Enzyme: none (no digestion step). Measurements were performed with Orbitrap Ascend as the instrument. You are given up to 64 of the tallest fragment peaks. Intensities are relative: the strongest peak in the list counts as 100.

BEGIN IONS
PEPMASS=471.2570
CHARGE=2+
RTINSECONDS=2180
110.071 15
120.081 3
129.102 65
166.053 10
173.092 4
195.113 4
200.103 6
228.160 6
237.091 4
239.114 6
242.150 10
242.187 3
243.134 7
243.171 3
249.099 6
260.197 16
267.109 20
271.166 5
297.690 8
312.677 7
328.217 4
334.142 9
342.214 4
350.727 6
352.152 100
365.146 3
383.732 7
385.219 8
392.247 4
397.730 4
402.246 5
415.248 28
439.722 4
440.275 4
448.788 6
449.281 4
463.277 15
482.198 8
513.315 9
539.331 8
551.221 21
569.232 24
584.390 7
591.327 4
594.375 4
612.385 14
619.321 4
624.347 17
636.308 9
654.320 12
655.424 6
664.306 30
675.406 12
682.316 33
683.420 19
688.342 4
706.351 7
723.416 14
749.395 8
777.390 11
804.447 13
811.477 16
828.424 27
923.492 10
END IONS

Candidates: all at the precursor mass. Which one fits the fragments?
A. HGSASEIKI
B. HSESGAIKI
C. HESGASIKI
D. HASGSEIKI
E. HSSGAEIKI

Result: C, HESGASIKI. How many b and y ions does each candidate match? 4 for A, 4 for B, 7 for C, 4 for D and 4 for E.

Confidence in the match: high
Fragment assignments:
ion	m/z
imm(H)	110.071
a2	239.114
y2-H2O	242.187
y2-NH3	243.171
b2-H2O	249.099
y2	260.197
b2	267.109
b5	482.198
b6-H2O	551.221
b6	569.232
a7	654.320
b7-H2O	664.306
y7	675.406
b7	682.316
y8	804.447